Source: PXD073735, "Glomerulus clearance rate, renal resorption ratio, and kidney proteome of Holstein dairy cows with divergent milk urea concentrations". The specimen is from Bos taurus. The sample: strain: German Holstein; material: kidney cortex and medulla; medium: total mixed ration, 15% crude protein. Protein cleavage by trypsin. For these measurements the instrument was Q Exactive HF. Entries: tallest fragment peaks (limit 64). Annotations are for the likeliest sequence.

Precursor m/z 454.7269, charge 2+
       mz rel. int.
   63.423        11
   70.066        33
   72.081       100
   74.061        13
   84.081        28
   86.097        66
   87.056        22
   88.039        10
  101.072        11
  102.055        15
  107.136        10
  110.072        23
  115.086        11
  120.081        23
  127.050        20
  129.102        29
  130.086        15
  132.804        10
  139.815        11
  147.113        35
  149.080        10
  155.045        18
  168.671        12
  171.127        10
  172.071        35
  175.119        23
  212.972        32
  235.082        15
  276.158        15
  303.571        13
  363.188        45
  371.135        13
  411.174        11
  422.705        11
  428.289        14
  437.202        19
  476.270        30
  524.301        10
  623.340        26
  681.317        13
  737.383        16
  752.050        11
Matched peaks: 147.113 is y1 +K, 276.158 is y2 +E, 363.188 is y3 +S, 476.270 is y4 +L, 623.340 is y5 +F, 737.383 is y6 +N, 172.071 is b2 +GN, 129.102 is y1-H2O, 130.086 is y1-NH3, 155.045 is b2-NH3, 84.081 is immonium K-NH3, 86.097 is immonium L/I, 87.056 is immonium N, 102.055 is immonium E, 120.081 is immonium F
Match: GNNFLSEK (0.99)
Molecular formula: C39H61N11O14
Calculated monoisotopic mass: 907.4399 Da
Precursor error: -0.8 ppm
Share of listed intensity explained: 47%
Bond coverage: 6 of 7
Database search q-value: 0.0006
Measured neutral mass: 907.439 Da
Peptide ends: one end was not made by the enzyme
Order taken from the database: G1-N2